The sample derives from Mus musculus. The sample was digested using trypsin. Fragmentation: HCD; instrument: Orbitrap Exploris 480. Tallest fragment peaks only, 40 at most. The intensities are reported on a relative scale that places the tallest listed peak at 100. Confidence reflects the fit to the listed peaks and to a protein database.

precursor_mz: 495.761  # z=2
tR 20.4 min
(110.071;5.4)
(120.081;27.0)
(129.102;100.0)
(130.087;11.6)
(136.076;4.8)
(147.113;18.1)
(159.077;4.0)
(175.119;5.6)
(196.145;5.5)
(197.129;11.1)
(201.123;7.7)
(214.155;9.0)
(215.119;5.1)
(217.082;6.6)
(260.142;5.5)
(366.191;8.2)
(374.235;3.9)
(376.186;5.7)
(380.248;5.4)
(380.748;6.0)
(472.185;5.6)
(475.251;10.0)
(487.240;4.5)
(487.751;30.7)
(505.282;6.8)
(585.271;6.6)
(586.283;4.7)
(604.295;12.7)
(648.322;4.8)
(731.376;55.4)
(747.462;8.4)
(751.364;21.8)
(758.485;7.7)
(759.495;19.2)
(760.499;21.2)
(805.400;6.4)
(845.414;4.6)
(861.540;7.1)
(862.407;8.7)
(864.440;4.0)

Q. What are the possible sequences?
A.
1) KMPEMNIK, probability 99%

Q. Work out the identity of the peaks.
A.
  129.102 y1-H2O+
  130.087 y1-NH3+
  147.113 y1+
  260.142 b2+
  366.191 y6++
  374.235 y3+
  472.185 internal-PEMN
  487.240 parent-NH3++
  505.282 y4+
  585.271 internal-PEMNI
  731.376 y6+
  862.407 y7+

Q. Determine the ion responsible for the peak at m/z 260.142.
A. What appears at m/z 260.142 is b2+, namely the first 2 residues (KM), charge 1+.

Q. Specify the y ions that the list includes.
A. y1, y3, y4, y6 and y7.

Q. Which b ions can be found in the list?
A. b2.